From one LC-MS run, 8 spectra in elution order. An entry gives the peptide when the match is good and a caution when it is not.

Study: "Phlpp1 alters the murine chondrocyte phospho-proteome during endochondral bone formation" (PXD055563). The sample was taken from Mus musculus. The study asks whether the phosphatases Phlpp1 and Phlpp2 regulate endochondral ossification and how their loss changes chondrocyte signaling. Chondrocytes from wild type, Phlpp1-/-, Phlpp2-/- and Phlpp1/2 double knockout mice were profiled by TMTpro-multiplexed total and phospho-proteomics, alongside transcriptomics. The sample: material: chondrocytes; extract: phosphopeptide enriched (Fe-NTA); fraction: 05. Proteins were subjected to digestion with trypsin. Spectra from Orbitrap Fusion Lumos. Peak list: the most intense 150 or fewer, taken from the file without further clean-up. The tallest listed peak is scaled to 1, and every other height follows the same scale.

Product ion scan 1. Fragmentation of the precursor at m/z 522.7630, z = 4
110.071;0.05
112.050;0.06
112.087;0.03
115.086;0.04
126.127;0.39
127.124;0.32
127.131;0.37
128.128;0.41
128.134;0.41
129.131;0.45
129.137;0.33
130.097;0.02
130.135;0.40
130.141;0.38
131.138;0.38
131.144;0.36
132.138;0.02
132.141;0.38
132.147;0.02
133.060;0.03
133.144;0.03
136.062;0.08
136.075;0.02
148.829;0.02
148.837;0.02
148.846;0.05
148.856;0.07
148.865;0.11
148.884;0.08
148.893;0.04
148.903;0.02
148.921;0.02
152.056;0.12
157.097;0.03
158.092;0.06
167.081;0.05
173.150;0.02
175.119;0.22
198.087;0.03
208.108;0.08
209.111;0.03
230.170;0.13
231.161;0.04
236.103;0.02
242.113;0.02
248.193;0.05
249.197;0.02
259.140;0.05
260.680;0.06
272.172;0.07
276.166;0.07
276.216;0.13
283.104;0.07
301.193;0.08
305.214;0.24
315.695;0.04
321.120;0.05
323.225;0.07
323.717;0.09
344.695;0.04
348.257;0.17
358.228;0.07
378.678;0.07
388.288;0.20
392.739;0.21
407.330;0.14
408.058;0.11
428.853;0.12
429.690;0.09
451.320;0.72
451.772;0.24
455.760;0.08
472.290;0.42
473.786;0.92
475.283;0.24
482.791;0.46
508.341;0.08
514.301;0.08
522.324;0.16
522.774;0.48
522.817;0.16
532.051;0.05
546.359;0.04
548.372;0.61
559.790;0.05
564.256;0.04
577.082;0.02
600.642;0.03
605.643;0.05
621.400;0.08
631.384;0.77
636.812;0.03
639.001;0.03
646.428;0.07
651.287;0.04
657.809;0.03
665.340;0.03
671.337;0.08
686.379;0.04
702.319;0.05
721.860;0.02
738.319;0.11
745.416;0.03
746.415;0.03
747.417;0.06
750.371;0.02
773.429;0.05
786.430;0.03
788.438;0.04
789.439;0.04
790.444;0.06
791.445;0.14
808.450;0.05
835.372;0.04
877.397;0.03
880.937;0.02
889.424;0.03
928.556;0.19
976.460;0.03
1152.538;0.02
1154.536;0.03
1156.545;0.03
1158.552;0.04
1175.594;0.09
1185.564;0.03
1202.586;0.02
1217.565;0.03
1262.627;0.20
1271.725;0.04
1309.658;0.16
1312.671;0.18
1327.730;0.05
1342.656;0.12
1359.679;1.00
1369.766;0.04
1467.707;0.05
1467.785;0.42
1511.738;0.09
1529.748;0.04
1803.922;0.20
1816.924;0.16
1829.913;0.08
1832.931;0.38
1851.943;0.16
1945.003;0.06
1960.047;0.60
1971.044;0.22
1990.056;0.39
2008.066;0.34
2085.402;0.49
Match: unknown

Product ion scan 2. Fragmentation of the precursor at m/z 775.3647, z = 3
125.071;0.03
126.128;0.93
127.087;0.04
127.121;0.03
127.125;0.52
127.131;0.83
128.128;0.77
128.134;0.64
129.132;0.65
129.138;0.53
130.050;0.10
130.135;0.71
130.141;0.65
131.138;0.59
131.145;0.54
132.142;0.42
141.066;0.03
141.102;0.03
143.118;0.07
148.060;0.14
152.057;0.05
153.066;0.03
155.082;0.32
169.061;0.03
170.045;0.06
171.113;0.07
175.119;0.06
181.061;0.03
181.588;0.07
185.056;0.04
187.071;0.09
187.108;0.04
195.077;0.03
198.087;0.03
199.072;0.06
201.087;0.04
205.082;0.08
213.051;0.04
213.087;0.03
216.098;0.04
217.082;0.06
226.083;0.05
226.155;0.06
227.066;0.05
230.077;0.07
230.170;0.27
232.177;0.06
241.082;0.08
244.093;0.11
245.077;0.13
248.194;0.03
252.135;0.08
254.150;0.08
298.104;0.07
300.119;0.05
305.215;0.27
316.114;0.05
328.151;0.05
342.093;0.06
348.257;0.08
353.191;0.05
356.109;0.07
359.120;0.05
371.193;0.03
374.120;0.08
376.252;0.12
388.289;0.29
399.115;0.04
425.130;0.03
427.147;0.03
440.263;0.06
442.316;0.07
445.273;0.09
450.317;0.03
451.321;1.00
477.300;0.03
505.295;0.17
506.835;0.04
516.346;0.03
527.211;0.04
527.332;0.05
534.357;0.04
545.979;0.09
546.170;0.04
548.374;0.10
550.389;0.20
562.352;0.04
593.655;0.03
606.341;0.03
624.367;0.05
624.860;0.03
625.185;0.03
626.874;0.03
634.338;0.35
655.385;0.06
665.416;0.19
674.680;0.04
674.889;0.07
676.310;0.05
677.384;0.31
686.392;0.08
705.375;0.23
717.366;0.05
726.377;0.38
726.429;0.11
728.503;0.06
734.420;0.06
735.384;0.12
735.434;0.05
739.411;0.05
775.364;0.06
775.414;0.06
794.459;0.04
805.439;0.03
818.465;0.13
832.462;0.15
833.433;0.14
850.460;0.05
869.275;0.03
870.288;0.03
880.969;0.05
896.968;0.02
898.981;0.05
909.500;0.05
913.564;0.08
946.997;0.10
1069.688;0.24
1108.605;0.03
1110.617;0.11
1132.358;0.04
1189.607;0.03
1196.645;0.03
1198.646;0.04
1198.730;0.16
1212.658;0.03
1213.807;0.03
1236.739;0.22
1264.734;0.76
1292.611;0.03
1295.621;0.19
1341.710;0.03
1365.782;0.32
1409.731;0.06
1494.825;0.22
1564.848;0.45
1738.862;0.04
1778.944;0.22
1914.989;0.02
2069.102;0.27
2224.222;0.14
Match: no confident match

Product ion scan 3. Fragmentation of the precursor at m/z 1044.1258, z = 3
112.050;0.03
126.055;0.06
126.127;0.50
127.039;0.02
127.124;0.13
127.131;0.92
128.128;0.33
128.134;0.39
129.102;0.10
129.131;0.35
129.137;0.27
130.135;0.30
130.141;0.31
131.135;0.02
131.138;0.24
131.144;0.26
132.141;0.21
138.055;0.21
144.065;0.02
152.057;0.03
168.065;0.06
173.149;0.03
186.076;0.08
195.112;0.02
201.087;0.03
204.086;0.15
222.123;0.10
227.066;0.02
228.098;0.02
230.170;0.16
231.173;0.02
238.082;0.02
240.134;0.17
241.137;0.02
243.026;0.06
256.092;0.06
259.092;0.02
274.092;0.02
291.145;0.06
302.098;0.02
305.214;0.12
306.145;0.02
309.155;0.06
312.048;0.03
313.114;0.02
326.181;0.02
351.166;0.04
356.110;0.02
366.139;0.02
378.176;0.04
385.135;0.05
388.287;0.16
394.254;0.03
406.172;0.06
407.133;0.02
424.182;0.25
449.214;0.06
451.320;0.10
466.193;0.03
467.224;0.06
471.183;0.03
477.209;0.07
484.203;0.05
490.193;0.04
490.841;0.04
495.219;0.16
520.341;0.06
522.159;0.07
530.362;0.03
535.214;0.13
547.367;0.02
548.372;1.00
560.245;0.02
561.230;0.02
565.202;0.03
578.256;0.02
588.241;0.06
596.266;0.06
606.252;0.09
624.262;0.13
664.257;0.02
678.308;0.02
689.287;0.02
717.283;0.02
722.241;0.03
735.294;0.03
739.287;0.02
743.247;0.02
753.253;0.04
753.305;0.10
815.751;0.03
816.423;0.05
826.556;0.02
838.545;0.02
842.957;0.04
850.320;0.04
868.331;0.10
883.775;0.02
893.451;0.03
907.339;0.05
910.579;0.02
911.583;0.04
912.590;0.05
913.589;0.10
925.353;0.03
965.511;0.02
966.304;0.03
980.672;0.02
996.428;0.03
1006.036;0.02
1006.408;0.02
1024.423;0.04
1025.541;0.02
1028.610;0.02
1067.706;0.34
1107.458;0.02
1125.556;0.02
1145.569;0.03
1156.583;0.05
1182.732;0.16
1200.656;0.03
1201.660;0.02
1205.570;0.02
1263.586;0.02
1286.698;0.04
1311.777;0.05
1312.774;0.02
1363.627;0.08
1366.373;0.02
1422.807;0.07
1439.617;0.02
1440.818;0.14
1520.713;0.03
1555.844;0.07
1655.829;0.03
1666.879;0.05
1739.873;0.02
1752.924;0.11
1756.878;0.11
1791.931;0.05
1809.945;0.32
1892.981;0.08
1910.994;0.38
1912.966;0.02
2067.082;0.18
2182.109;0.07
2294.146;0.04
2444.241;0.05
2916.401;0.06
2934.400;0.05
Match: no reliable match

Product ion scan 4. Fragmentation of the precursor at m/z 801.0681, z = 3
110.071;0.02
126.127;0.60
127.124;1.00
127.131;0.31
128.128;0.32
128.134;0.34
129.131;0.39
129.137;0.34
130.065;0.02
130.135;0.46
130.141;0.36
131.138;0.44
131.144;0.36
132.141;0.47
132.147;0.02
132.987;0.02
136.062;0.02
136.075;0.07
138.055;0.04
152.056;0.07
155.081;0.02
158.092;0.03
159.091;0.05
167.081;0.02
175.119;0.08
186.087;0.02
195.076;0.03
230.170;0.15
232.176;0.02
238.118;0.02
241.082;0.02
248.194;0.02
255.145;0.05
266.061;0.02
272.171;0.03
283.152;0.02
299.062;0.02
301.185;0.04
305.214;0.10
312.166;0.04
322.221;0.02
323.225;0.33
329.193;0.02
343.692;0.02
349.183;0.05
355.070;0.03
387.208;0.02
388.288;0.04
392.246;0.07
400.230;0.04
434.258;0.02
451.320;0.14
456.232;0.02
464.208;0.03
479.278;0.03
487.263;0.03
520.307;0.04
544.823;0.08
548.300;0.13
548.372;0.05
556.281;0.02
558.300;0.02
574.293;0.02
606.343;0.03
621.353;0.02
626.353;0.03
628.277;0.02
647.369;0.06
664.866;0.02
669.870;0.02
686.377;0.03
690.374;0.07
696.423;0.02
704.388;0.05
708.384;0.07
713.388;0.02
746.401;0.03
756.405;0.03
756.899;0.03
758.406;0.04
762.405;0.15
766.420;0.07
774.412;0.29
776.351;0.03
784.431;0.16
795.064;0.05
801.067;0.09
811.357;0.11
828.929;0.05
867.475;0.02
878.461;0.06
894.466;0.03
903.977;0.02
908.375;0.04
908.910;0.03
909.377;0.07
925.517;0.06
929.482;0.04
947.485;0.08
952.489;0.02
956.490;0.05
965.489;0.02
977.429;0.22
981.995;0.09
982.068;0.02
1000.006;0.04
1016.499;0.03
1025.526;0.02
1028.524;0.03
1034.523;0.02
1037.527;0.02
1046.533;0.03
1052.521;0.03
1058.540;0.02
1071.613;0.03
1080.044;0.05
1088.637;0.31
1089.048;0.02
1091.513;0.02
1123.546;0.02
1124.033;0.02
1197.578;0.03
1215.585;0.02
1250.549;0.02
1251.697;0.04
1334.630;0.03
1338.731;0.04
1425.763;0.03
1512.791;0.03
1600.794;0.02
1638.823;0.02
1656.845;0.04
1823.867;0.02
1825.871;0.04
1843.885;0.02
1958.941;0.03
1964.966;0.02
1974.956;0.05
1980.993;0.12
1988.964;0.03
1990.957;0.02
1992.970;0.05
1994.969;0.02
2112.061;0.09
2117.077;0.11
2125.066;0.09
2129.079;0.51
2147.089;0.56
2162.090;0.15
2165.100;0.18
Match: unknown

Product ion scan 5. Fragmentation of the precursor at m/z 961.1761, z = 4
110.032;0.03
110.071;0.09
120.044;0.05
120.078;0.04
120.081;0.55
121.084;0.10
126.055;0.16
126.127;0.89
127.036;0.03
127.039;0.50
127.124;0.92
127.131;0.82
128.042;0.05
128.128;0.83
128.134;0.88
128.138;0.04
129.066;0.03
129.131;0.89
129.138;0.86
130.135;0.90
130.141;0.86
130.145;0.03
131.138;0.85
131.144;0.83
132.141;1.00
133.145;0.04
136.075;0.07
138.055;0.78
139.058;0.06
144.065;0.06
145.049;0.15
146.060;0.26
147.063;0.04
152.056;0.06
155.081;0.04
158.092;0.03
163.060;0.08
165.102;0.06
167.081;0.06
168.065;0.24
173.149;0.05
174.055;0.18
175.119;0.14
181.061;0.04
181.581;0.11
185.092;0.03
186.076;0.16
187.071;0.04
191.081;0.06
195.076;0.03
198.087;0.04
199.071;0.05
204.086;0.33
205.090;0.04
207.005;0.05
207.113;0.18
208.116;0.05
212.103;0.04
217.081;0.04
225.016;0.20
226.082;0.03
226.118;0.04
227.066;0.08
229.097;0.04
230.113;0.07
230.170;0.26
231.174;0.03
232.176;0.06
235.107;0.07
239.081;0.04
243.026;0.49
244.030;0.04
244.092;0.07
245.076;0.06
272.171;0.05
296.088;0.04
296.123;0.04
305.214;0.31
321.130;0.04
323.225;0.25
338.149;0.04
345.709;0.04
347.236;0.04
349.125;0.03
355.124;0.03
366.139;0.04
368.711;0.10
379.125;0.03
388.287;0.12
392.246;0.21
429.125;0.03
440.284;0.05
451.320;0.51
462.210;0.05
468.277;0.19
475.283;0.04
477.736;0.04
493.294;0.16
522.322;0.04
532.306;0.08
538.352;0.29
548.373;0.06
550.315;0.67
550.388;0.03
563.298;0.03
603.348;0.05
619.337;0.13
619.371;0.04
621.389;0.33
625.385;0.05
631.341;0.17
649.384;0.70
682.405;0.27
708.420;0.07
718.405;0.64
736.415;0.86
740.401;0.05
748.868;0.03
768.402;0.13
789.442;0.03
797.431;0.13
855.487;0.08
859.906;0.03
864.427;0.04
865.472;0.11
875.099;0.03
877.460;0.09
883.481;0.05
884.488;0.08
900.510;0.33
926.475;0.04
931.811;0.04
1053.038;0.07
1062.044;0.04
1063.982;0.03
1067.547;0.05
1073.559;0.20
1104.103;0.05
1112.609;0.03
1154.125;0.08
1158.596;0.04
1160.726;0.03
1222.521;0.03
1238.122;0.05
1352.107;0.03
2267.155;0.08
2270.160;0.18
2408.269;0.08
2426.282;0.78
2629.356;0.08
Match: not identified

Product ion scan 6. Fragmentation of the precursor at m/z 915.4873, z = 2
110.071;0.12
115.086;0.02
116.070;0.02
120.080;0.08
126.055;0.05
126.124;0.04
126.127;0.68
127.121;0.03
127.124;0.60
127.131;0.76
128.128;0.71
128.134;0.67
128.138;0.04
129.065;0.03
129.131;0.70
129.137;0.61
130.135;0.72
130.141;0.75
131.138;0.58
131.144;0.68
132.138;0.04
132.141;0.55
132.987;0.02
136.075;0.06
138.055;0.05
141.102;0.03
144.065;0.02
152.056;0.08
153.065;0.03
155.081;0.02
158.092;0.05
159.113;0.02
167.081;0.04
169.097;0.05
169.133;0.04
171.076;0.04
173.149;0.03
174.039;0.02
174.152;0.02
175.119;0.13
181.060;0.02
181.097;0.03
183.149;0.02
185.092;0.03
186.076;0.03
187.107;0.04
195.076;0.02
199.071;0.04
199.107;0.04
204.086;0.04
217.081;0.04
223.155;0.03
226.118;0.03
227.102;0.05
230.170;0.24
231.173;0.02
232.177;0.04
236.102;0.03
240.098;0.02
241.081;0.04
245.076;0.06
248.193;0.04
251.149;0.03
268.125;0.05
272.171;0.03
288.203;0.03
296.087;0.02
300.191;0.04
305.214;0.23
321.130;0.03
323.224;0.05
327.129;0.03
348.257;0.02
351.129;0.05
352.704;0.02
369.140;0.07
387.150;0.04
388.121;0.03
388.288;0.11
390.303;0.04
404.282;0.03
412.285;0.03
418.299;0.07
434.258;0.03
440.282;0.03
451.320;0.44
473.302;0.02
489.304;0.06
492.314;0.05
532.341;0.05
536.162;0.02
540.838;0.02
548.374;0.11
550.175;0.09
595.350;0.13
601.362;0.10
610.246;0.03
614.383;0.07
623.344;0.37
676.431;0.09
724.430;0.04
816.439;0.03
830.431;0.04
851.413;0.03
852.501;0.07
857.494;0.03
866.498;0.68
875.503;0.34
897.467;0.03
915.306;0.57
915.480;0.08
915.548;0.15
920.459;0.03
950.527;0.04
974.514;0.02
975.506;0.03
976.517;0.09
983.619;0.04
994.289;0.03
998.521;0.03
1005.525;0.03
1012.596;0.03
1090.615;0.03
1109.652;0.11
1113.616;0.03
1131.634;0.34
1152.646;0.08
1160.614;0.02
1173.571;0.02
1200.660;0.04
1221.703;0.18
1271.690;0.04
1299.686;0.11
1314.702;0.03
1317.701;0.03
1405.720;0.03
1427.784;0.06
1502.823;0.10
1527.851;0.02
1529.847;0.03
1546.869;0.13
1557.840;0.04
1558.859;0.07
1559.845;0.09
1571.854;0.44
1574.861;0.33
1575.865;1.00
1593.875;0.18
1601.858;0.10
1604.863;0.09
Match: unknown

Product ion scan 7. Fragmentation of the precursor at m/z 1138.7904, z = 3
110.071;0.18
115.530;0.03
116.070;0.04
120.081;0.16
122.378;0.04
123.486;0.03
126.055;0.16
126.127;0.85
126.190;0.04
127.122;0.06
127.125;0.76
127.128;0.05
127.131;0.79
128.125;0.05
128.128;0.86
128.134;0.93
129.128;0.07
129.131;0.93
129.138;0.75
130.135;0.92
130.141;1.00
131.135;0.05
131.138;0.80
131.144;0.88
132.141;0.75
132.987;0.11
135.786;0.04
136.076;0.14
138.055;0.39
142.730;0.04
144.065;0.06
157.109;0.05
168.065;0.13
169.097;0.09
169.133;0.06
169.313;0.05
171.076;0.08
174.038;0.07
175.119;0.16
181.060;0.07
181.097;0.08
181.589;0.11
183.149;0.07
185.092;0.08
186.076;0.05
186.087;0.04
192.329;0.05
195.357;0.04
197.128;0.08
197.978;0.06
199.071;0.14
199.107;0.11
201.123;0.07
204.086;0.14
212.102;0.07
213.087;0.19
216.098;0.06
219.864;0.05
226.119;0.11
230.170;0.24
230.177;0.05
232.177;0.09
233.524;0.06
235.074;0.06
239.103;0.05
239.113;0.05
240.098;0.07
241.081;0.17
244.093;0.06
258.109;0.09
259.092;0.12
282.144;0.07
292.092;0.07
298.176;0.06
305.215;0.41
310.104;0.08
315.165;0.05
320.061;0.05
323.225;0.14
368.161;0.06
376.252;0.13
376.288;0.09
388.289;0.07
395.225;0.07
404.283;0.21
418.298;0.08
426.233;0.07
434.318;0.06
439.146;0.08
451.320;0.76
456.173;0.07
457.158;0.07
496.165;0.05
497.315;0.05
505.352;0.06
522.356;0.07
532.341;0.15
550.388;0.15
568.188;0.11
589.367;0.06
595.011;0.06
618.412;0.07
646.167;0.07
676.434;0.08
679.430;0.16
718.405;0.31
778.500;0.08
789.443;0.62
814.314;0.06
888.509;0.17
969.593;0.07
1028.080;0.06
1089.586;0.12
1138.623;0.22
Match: no reliable match

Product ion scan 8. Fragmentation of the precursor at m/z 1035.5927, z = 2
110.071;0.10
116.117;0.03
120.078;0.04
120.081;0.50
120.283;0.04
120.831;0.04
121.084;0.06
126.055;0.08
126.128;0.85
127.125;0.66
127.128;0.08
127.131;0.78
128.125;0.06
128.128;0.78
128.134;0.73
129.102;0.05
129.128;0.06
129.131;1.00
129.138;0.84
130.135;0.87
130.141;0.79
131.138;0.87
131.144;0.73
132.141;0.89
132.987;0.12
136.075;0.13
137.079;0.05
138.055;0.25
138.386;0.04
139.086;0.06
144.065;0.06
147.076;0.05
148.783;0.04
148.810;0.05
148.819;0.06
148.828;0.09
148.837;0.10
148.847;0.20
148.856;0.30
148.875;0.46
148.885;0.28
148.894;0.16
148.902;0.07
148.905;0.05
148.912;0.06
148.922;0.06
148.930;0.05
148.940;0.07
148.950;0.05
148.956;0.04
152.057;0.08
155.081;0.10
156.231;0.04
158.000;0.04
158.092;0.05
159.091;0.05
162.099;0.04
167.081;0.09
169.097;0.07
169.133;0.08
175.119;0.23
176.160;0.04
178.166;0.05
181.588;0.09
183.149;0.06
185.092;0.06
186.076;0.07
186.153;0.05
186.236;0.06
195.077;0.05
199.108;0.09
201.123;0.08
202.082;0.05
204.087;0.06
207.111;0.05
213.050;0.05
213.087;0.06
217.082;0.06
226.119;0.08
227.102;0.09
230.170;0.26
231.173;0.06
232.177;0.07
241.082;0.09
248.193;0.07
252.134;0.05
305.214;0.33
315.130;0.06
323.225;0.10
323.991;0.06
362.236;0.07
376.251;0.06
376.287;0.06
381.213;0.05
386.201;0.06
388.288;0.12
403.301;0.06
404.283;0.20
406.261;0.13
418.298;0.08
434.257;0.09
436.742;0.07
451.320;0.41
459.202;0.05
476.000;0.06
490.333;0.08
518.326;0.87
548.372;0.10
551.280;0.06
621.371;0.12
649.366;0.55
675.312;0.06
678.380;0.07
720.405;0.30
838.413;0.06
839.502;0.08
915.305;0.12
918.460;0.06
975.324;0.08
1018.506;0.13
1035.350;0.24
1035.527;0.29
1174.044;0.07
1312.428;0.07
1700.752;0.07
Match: no confident match